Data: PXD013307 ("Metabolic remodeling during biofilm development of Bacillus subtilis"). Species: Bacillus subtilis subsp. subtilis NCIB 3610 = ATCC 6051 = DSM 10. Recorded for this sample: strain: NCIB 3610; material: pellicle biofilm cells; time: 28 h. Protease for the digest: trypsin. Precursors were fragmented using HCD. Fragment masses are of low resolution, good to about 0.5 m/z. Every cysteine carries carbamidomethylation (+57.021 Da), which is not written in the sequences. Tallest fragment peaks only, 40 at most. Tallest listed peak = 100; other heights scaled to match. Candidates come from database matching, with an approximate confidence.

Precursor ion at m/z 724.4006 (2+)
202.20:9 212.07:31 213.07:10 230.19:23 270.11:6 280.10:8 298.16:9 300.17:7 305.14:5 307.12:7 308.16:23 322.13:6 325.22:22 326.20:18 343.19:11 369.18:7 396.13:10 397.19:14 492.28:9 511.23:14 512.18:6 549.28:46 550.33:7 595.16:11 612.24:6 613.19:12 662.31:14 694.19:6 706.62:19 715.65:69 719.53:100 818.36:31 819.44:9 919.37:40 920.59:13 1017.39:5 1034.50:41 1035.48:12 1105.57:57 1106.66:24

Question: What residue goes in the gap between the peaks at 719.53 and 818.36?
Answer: The gap amounts to 98.83; the matching residue is valine (V) at residue mass 99.07.

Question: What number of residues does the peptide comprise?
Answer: Number of residues: 14.

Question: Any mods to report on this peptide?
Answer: The answer is no.

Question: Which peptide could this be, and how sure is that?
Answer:
1) QTIADTVGIGGIFR 0.99

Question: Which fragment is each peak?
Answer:
a2 202.20
b2-H2O 212.07
b2 230.19
y2-NH3 305.14
y2 322.13
b3-H2O 325.22
b3 343.19
b4-H2O 396.13
b4-NH3 397.19
y4 492.28
b5-H2O 511.23
y5 549.28
y5 M+1 550.33
b6-H2O 612.24
b6-NH3 613.19
y6 662.31
precursor-H2O++ 715.65
y7 719.53
y8 818.36
y8 M+1 819.44
y9 919.37
y10-NH3 1017.39
y10 1034.50
y10 M+1 1035.48
y11 1105.57
y11 M+1 1106.66

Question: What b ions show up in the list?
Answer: b2 and b3.

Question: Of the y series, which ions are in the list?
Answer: y2, y4, y5, y6, y7, y8, y9, y10 and y11.

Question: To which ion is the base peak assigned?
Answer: Assignment for m/z 719.53: y7, i.e. the last 7 residues (GIGGIFR), charge 1+.

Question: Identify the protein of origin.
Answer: Alpha-galactosidase (melA, O34645), residues 106 to 119.